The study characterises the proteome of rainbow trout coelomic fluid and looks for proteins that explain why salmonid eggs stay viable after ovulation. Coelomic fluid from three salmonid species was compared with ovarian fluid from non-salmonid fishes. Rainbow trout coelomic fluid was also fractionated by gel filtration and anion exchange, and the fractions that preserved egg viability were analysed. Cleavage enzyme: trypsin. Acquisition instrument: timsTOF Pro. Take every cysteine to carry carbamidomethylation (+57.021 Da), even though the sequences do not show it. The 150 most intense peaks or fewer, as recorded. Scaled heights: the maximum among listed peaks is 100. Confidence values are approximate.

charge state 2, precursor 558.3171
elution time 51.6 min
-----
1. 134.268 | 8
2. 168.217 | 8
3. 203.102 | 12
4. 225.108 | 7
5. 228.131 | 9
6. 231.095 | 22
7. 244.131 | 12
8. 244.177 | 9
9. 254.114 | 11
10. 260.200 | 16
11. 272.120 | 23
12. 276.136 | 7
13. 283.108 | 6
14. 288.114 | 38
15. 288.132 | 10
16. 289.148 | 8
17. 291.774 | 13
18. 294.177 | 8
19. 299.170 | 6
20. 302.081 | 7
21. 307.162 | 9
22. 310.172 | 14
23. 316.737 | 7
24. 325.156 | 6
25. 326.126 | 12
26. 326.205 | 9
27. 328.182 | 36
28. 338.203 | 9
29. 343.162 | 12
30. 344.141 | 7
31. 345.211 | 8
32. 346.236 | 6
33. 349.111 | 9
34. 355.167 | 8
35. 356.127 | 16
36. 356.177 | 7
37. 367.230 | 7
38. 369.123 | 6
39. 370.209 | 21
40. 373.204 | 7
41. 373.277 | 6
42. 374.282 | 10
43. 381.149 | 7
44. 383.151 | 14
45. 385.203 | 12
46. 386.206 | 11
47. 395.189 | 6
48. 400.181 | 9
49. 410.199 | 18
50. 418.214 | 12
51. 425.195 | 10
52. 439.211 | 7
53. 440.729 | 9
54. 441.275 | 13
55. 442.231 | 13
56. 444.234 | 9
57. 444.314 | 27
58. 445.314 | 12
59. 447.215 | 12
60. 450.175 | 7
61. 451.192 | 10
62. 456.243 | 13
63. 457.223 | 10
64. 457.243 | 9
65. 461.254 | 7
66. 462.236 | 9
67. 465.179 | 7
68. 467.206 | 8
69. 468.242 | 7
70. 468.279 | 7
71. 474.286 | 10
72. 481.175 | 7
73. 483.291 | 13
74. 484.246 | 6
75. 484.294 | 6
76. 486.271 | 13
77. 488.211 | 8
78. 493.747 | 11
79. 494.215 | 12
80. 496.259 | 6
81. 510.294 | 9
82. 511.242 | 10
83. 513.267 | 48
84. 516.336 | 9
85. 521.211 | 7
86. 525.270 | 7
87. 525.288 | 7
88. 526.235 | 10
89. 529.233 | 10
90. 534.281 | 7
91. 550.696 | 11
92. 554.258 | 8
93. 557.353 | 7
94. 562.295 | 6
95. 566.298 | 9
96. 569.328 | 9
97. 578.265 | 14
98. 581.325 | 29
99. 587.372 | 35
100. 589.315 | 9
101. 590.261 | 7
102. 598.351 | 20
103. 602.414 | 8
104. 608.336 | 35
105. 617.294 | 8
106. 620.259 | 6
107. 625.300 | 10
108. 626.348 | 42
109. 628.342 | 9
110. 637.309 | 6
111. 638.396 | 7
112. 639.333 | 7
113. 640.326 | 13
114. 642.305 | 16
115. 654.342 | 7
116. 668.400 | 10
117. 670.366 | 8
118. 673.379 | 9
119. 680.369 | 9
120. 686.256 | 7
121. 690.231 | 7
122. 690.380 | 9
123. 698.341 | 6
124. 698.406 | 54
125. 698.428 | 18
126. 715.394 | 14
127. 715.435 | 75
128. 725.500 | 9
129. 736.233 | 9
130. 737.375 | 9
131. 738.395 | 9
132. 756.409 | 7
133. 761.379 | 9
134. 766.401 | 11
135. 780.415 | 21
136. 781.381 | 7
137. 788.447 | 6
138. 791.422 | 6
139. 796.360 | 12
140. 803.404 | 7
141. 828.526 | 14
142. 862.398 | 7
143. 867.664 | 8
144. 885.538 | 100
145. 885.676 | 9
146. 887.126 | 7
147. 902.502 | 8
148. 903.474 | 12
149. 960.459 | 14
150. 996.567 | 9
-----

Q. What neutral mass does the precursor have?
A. The neutral mass is 1114.620 Da, from (m/z − 1.00728) × 2.

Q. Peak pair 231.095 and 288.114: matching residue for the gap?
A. The interval measures 57.019 and matches glycine (G), residue mass 57.021.

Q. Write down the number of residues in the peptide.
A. A total of 11 residues.

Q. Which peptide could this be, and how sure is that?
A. TEGLSPSALLK
Confidence: 0.95
Close rivals: n/a

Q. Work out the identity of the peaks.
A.
- a2, 203.102
- b2, 231.095
- y2, 260.200
- b3, 288.114
- SPSA internal, 343.162
- y3, 373.277
- y4, 444.314
- y4 isotope, 445.314
- y7-NH3, 698.406
- y7, 715.435
- y8, 828.526
- y9, 885.538
- y10-H2O, 996.567